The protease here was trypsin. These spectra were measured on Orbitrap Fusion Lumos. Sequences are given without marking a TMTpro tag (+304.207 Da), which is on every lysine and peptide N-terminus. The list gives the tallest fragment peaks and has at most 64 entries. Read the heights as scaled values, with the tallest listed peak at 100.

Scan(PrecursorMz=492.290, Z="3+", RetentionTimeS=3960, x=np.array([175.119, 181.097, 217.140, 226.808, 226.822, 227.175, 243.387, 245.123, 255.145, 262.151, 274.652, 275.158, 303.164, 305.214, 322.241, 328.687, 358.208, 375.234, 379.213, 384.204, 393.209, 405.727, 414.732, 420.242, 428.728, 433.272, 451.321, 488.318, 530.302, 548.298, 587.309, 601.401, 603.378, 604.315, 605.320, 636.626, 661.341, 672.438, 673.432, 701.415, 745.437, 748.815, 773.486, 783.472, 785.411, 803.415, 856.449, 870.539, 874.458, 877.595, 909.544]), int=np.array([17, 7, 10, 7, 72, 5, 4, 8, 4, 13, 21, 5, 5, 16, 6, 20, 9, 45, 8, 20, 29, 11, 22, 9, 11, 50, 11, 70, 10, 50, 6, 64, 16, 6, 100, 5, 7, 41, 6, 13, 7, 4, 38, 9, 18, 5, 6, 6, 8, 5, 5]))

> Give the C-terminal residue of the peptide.
Arginine, symbol R.

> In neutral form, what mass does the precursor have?
Applying (m/z − 1.00728) × 3 yields 1473.848 Da.

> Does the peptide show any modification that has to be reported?
No reportable modification.

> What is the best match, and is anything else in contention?
QDGPTALILSR
Reliability: 0.99

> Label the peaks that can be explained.
b3 (605.320), y4 (488.318), y5 (601.401), b2 (548.298), b1 (433.272), y3 (375.234), y6 (672.438), y7 (773.486), b5-H2O (785.411), y1 (175.119), intact tag (305.214), y2 (262.151), y3-NH3 (358.208), b6 (874.458), y2-NH3 (245.123), b3-H2O (587.309), b6-H2O (856.449), y8 (870.539), internal LI (227.175), b5 (803.415), y9-H2O (909.544)